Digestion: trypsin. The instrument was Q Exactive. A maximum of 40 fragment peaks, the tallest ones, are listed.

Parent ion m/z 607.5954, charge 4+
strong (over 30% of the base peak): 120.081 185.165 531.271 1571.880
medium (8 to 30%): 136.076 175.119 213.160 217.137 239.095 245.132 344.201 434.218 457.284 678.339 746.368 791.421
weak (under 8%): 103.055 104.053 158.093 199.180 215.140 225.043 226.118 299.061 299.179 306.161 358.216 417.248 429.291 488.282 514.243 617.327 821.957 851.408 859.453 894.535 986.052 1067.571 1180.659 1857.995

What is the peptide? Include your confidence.
LVMLLTNAPSIRDVLLFPQMR
Reliability: secure, 99%

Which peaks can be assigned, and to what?
y1+ 175.119
y2+ 306.161
y3+ 434.218
y4+ 531.271
y5+ 678.339
y6+ 791.421
y13+ 1571.880
y14++ 821.957
y16+ 1857.995
y17++ 986.052
b2+ 213.160
b3+ 344.201
b4+ 457.284
y1-NH3+ 158.093
y4-NH3+ 514.243
a2+ 185.165
a4+ 429.291
internal LT 215.140
internal ML-CO 217.137
internal PQ 226.118
internal ML 245.132
internal MLL 358.216
immonium M 104.053
immonium F 120.081